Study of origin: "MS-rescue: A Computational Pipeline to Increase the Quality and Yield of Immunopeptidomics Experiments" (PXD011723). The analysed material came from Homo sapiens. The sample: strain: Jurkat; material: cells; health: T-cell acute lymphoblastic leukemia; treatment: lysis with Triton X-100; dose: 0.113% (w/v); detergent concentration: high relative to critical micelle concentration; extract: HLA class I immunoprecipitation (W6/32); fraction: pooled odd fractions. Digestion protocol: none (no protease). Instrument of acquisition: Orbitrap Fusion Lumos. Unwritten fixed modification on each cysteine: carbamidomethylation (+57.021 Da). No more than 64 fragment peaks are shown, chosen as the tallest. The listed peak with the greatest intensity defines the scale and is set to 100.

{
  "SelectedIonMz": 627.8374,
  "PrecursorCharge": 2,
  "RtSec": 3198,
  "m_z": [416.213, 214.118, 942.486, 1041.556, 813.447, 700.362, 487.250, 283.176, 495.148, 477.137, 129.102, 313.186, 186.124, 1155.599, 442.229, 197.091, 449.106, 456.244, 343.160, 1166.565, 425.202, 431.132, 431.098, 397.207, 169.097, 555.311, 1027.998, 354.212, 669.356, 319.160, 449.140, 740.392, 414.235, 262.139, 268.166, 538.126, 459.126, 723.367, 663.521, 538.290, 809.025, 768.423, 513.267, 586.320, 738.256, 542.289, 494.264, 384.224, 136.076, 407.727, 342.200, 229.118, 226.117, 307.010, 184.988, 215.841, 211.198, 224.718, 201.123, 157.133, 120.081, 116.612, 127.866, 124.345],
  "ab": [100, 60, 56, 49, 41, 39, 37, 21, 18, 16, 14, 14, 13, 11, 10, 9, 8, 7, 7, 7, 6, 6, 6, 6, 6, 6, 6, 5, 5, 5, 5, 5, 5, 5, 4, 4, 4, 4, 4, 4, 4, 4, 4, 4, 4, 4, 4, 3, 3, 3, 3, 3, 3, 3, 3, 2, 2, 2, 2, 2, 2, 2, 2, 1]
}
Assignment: VNVEINVAPGKD (confidence 99%)
Mods: none | Elemental formula: C54H91N15O19 | Calculated mass: 1253.6616 Da | Mass error: -1.1 ppm | Explained intensity: 77% | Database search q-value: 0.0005 | Measured neutral mass: 1253.660 Da
Assigned peaks: int AP at 169.097, a2 at 186.124, b2-NH3 at 197.091, int VE-CO at 201.123, b2 at 214.118, int APG at 226.117, int VE at 229.118, y2 at 262.139, int VAP at 268.166, int PGK at 283.176, b3 at 313.186, y3 at 319.160, int VEI at 342.200, int NVE at 343.160, int APGK at 354.212, a4 at 414.235, y4 at 416.213, b4-NH3 at 425.202, b4 at 442.229, int NVEI at 456.244, y5 at 487.250, b5-NH3 at 538.290, b5 at 555.311, y6 at 586.320, b6 at 669.356, y7 at 700.362, b7 at 768.423, y8 at 813.447, y9 at 942.486, y10 at 1041.556, y11 at 1155.599